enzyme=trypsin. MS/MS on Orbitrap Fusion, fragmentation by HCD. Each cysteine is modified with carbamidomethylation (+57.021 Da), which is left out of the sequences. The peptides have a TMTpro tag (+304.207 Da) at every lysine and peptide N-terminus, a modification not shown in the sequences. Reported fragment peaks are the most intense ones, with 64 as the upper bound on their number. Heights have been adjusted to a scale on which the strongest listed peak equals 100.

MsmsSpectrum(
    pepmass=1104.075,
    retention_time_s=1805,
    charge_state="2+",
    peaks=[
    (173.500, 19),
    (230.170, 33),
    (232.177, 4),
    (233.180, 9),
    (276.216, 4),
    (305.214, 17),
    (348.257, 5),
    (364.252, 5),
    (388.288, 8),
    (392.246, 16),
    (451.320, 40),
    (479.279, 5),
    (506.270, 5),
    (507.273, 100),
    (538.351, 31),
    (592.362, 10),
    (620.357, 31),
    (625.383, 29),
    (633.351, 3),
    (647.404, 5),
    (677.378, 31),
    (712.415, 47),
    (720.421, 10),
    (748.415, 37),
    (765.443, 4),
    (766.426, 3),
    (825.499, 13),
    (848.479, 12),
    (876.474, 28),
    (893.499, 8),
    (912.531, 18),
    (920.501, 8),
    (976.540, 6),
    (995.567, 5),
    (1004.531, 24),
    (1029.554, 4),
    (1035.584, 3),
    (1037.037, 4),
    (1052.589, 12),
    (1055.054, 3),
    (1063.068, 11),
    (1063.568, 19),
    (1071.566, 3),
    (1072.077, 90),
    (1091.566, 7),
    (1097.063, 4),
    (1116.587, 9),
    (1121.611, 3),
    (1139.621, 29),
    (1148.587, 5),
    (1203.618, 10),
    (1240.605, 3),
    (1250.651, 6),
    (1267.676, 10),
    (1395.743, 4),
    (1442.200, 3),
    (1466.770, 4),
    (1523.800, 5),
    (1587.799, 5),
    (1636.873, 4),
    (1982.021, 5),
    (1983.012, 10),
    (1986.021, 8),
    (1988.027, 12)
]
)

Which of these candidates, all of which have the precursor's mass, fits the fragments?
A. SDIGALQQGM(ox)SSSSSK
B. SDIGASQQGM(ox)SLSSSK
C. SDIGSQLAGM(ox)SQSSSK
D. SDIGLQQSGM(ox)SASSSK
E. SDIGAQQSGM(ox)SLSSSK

E fits best. Counting the matched b and y ions gives 10 for A, 15 for B, 9 for C, 9 for D and 18 for E.

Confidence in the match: firm
Interpreted peaks: 507.273 -> b2, 1072.077 -> p-CH4SO^2, 712.415 -> y4, 451.320 -> y1, 748.415 -> b5, 620.357 -> b3, 538.351 -> y2, 677.378 -> b4, 1139.621 -> y9-CH4SO, 625.383 -> y3, 876.474 -> b6, 1004.531 -> b7, 1063.568 -> a8, 912.531 -> y6, 305.214 -> cleaved tag, 392.246 -> b1, 825.499 -> y5, 1052.589 -> y8-CH4SO, 848.479 -> a6, 720.421 -> a5, 1203.618 -> y9, 592.362 -> a3, 1267.676 -> y10-CH4SO, 1116.587 -> y8, 1091.566 -> b8, 976.540 -> a7, 1523.800 -> y13-CH4SO, 995.567 -> y7-CH4SO, 364.252 -> a1, 1148.587 -> b9, 1587.799 -> y13, 479.279 -> a2, 1636.873 -> y14-CH4SO, 1466.770 -> y12-CH4SO, 1395.743 -> y11-CH4SO